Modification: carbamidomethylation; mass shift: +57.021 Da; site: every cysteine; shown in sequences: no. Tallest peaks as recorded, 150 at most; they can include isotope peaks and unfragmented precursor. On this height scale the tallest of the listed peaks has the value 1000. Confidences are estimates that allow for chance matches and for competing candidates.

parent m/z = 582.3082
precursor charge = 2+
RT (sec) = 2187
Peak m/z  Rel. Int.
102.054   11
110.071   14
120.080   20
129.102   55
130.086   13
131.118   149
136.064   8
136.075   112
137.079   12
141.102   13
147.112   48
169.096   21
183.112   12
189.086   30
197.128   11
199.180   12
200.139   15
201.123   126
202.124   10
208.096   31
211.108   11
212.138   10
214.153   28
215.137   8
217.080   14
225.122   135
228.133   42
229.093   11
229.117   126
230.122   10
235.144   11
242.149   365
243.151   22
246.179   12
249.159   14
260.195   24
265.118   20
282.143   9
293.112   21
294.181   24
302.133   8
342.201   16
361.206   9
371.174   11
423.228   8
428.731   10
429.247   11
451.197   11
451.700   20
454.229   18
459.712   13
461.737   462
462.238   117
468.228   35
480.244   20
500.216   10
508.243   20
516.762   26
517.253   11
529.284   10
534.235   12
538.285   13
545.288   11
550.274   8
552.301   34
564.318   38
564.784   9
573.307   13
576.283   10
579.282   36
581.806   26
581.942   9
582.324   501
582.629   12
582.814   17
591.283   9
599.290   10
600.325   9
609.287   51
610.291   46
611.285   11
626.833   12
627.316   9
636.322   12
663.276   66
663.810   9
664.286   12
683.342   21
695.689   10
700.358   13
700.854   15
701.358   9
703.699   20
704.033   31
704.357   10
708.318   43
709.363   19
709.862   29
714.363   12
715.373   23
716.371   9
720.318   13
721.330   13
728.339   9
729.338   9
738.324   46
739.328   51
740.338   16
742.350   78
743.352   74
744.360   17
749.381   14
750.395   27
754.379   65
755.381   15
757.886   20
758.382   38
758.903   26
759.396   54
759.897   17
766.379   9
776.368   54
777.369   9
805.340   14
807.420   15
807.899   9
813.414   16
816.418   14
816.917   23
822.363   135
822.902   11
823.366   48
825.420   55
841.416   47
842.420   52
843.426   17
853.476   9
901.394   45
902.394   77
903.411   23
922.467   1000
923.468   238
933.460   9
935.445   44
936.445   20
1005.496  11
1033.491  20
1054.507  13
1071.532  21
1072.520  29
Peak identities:
147.112	y1
260.195	y2
552.301	y4
683.342	y5
754.379	y6
825.420	y7
922.467	y8
461.737	y8++
242.149	b2
129.102	y1-H2O
130.086	y1-NH3
1033.491	y9-NH3
516.762	y9-H2O++
517.253	y9-NH3++
225.122	b2-NH3
214.153	a2
573.307	p-H2O++
141.102	internal PA-CO
169.096	internal PA
265.118	internal YE-CO
293.112	internal YE
371.174	internal PAAM
534.235	internal PAAMY
663.276	internal PAAMYE
102.054	immonium E
136.075	immonium Y
137.079	immonium Y isotope
243.151	b2 isotope
462.238	y8++ isotope
664.286	internal PAAMYE isotope
755.381	y6 isotope
923.468	y8 isotope
Assignment: LQPAAMYEIK
Confidence: 99%
Alternatives: none
Modified residues: none
Formula: C53H86N12O15S
Share of listed intensity explained: 48%
Backbone bonds with an ion: 7 of 9
Stretches of unproven order: L1-Q2, Y7-E8

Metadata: The sample: run type: standard. Acquired with HCD fragmentation. Material: synthetic peptides.